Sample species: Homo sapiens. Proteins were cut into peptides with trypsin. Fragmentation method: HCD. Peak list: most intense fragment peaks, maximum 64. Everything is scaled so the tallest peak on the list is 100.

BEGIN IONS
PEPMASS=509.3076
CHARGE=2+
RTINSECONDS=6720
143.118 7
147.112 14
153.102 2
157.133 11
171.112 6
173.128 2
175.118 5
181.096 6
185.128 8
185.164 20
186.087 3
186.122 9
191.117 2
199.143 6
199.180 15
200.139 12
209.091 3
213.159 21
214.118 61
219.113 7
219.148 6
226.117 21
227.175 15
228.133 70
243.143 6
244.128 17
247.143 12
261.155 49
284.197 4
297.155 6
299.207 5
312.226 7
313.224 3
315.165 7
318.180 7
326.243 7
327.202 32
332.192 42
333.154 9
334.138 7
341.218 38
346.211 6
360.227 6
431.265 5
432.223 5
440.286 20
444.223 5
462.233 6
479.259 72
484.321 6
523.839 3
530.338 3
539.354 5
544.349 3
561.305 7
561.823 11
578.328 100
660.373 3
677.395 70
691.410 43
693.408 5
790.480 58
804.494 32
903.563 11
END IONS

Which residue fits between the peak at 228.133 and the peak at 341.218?
That is a gap of 113.085, so it matches leucine or isoleucine (L/I) (residue mass 113.084).

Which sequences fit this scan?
{"(carb)-AILVVFANK": "secure"}

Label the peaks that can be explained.
147.112 y1 | 185.164 LV-CO internal | 186.087 AN internal | 191.117 FA-CO internal | 199.143 VV internal | 199.180 IL-CO internal | 200.139 a2 | 213.159 LV internal | 219.113 FA internal | 219.148 VF-CO internal | 227.175 IL internal | 228.133 b2 | 243.143 y2-H2O | 244.128 y2-NH3 | 247.143 VF internal | 261.155 y2 | 312.226 LVV internal | 313.224 a3 | 315.165 y3-NH3 | 318.180 VFA internal | 326.243 ILV internal | 332.192 y3 | 333.154 FAN internal | 341.218 b3 | 346.211 VVF internal | 432.223 VFAN internal | 440.286 b4 | 462.233 y4-NH3 | 479.259 y4 | 539.354 b5 | 561.305 y5-NH3 | 578.328 y5 | 660.373 y6-NH3 | 677.395 y6 | 790.480 y7 | 903.563 y8

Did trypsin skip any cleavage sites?
Missed sites: 0.

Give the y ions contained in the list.
y1, y2, y3, y4, y5, y6, y7 and y8.